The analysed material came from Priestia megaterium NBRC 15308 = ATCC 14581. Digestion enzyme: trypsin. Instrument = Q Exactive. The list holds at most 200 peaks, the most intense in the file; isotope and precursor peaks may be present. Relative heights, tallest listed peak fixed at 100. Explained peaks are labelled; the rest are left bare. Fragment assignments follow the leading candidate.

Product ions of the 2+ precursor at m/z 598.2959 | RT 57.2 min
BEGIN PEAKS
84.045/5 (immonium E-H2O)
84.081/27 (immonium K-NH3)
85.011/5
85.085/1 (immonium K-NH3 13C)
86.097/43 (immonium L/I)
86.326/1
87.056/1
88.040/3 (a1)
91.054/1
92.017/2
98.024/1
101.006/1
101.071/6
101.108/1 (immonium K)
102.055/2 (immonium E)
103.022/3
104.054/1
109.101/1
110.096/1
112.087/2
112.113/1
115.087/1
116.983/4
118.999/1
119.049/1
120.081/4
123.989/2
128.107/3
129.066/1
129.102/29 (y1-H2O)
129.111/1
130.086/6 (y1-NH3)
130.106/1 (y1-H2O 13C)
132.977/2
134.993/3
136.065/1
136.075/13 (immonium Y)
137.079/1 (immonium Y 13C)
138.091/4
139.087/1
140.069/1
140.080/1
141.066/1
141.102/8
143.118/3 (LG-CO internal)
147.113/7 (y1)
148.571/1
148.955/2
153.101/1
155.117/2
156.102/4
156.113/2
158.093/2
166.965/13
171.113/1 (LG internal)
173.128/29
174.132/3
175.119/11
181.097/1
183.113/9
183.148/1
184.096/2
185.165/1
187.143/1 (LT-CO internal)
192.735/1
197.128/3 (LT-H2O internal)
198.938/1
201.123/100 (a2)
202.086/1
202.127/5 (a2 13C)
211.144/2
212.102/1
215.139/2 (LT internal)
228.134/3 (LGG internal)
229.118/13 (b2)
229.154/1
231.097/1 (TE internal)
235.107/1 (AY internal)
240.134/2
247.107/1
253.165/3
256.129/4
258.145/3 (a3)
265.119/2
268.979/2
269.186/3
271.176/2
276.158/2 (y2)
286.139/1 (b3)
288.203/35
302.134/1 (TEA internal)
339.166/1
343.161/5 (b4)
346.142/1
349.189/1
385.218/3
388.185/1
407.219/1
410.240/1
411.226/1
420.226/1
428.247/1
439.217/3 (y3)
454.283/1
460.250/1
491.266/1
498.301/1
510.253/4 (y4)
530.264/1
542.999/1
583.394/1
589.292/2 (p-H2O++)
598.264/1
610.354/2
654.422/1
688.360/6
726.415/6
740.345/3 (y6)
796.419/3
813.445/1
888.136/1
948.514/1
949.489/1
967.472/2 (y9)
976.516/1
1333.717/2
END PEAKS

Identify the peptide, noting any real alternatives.
DLGGLTEAYEK 99%

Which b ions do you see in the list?
b2, b3 and b4.

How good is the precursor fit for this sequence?
The deviation from the calculated m/z of 598.2957 is +0.3 ppm.

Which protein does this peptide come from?
Phosphoribosylaminoimidazole-succinocarboxamide synthase (purC, A0A0B6A9G4), residues 218 to 228.

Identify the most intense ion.
Assignment for m/z 201.123: a2, i.e. the first 2 residues (DL), charge 1+, minus CO.